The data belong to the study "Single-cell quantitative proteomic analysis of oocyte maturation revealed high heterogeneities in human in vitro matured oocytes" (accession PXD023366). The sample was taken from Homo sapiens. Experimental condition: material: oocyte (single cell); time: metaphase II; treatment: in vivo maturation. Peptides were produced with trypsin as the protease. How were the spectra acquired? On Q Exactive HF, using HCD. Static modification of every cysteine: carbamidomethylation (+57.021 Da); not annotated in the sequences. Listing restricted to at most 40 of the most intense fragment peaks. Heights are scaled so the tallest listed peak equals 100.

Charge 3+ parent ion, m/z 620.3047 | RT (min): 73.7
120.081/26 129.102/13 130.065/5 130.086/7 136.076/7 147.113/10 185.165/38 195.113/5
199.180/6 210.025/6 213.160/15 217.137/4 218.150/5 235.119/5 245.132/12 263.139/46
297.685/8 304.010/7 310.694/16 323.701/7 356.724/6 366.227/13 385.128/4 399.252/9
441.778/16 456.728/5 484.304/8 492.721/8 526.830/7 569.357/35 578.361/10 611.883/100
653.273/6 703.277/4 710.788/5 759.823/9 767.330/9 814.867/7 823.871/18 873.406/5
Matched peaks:
y_1 +K: 147.113
y_2 +A: 218.150
y_11++: 653.273
y_12++ +D: 710.788
y_13++ +L: 767.330
y_14++ +I: 823.871
y_15++ +V: 873.406
b_2 +LV: 213.160
y_1-H2O: 129.102
y_1-NH3: 130.086
y_14-H2O++: 814.867
a_2: 185.165
imm Y: 136.076
Peptide: LVILDNYDLASEWAAK, carrying a potassium ion in place of a proton (+37.956 Da) at an undetermined site
Confidence: 40%
Precursor neutral mass: 1857.892 Da